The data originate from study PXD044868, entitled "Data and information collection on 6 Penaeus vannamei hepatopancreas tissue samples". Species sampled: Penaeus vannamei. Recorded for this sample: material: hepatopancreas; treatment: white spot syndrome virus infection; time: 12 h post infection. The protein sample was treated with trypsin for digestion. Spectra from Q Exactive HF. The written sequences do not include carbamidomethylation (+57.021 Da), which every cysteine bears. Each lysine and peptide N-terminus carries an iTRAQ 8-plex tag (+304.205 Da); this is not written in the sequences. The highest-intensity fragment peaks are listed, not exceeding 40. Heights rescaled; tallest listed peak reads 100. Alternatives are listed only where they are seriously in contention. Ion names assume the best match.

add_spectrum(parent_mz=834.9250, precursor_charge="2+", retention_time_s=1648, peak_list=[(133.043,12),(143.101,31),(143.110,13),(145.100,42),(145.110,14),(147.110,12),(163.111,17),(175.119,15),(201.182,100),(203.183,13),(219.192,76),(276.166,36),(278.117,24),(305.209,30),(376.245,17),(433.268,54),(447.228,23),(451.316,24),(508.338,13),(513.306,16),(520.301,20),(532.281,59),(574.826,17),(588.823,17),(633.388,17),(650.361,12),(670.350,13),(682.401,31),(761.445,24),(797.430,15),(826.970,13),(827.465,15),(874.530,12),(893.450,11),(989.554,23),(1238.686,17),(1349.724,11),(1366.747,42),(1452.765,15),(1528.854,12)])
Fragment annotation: imm(C(cam)) (133.04), y2 (278.12), whole tag (305.21), b1 (376.25), b2 (513.31), b7²⁺ (532.28), b8²⁺ (588.82), b3 (650.36), b5 (893.45)
Assignment: AHHQDLGLAGSCV
Match probability: 0.99
Not ruled out: none found
Modified residues: only the fixed ones
Chemical formula: C63[13C]7H113N22[15N]O22S
Error: -0.1 ppm
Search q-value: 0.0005
Taxon: Penaeus vannamei
Neutral mass: 1667.835 Da
Termini: one end was not made by the enzyme